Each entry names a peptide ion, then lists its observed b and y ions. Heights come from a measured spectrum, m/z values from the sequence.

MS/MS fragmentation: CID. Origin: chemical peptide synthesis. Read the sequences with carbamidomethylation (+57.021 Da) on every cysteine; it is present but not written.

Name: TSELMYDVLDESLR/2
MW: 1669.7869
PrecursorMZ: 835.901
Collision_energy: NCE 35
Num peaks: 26
288.203 70 y2
318.130 30 b3
375.235 170 y3
431.214 120 b4
473.746 280 y8++
504.278 220 y4
555.277 10 y9++
562.254 150 b5
619.305 659 y5
620.798 130 y10++
677.340 30 y11++
725.317 130 b6
732.389 579 y6
741.861 30 y12++
831.457 10 y7
939.413 240 b8
946.484 599 y8
1052.497 350 b9
1109.547 999 y9
1167.524 130 b10
1240.588 420 y10
1296.566 130 b11
1353.672 140 y11
1383.598 80 b12
1482.714 20 y12
1496.682 110 b13

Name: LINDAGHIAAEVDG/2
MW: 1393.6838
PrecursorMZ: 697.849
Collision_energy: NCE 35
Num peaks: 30
227.175 70 b2
290.135 120 y3
341.218 30 b3
419.177 60 y4
453.246 20 b9++
456.245 50 b4
470.230 10 y10++
488.764 30 b10++
490.214 90 y5
527.282 50 b5
527.744 40 y11++
553.285 899 b11++
561.251 40 y6
584.304 30 b6
584.765 320 y12++
602.820 999 b12++
641.307 130 y13++
660.333 649 b13++
674.336 60 y7
721.363 40 b7
811.394 30 y8
834.447 90 b8
868.416 60 y9
905.484 320 b9
939.453 60 y10
976.521 360 b10
1054.480 30 y11
1105.564 599 b11
1168.523 130 y12
1204.632 130 b12

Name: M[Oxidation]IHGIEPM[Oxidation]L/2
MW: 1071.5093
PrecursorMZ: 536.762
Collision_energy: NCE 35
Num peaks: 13
261.127 10 b2
279.137 30 y2
376.190 490 y3
398.186 80 b3
406.702 30 y7++
455.207 40 b4
471.215 999 b8++
505.233 130 y4
568.291 70 b5
697.334 569 b6
794.387 10 b7
812.397 10 y7
941.422 60 b8

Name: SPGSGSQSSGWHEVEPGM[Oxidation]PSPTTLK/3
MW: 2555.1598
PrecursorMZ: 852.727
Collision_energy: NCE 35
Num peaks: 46
329.146 20 b4
386.167 10 b5
445.736 10 y8++
473.199 20 b6
474.247 10 y9++
522.773 330 y10++
559.345 70 y5
578.244 90 b12++
587.295 30 y11++
601.258 40 b7
636.829 20 y12++
642.766 180 b13++
646.377 30 y6
688.290 20 b8
692.300 290 b14++
701.350 20 y13++
743.430 539 y7
756.821 999 b15++
769.880 80 y14++
775.322 30 b9
805.348 60 b16++
832.343 370 b10
833.858 90 b17++
890.465 50 y8
891.430 70 y16++
907.376 200 b18++
934.946 70 y17++
947.487 70 y9
978.462 140 y18++
999.418 70 b20++
1018.422 40 b11
1042.491 50 y19++
1044.539 989 y10
1047.945 30 b21++
1086.007 110 y20++
1114.518 240 y21++
1148.992 30 b23++
1155.481 100 b12
1158.034 80 y22++
1173.582 230 y11
1186.545 260 y23++
1205.534 30 b24++
1272.650 110 y12
1383.592 60 b14
1401.693 40 y13
1512.635 180 b15

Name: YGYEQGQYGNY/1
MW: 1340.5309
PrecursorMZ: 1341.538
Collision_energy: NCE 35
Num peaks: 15
384.155 20 b3
513.198 100 b4
516.209 120 y4
641.257 220 b5
644.267 100 y5
698.278 120 b6
701.289 260 y6
826.337 689 b7
829.348 390 y7
958.390 240 y8
989.400 969 b8
1046.421 300 b9
1121.453 180 y9
1160.464 999 b10
1178.475 110 y10

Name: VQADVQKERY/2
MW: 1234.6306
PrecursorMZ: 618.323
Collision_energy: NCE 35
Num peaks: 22
228.134 290 b2
299.171 80 b3
338.182 230 y2
385.214 30 b7++
411.727 90 y6++
414.198 180 b4
449.735 20 b8++
467.225 260 y3
469.241 80 y7++
504.759 649 y8++
513.267 90 b5
527.786 410 b9++
568.788 280 y9++
595.320 320 y4
641.325 50 b6
723.378 410 y5
769.420 20 b7
822.447 430 y6
898.463 90 b8
937.474 330 y7
1008.511 999 y8
1136.569 10 y9

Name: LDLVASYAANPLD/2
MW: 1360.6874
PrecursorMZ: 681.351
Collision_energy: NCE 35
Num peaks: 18
247.129 10 y2
342.202 40 b3
344.182 300 y3
441.271 110 b4
458.225 280 y4
512.308 150 b5
529.262 120 y5
599.340 170 b6
600.299 999 y6
762.403 699 b7
763.362 529 y7
833.440 130 b8
850.394 220 y8
904.477 310 b9
921.431 220 y9
1018.520 390 b10
1020.500 40 y10
1115.573 50 b11